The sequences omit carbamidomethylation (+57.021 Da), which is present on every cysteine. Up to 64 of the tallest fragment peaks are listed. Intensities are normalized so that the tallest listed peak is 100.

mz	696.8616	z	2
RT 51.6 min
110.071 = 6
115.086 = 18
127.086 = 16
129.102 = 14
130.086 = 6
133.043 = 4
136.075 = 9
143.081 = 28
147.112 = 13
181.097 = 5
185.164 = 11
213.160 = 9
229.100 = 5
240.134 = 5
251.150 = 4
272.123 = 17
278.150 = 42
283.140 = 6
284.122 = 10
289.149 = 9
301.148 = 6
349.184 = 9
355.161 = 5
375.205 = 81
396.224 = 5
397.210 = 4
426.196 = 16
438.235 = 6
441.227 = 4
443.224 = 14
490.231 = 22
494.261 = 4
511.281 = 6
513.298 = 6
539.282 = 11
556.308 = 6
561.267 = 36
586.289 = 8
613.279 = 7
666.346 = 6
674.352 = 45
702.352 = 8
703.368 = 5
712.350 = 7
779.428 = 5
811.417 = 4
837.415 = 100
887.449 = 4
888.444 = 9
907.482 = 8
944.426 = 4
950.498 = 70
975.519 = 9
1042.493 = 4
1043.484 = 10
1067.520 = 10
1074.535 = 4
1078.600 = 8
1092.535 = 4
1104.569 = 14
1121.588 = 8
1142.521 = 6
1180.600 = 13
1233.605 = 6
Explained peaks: a2 at 115.086; y1-H2O at 129.102; y1-NH3 at 130.086; imm. Y at 136.075; b2 at 143.081; y1 at 147.112; internal-PM at 229.100; b3 at 272.123; y2 at 278.150; internal-EK(+43.01)-H2O at 283.140; internal-ADP at 284.122; internal-EK(+43.01) at 301.148; y3 at 375.205; internal-LADP at 397.210; b4-NH3 at 426.196; b4 at 443.224; y4 at 490.231; b5-NH3 at 539.282; b5 at 556.308; y5 at 561.267; y6 at 674.352; y7 at 837.415; y8 at 950.498; y9-NH3 at 1104.569; y9 at 1121.588; y10-NH3 at 1233.605
Candidate: AAEK(+43.01)LYLADPMK
Probability: 90%
Elemental formula: C62H101N15O19S | Intensity explained: 70% | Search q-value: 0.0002 | Protein's organism: Homo sapiens

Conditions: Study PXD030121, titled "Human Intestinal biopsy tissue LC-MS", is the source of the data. The sample under study is from Homo sapiens. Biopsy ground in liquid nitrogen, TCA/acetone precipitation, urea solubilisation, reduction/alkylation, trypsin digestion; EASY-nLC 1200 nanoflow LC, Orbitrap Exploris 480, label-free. The sample: material: colon biopsy tissue; clinical group: severe ulcerative colitis; treatment: none (no infliximab history). Peptides were produced with trypsin as the protease. Instrument: Orbitrap Exploris 480 (fragmentation by HCD).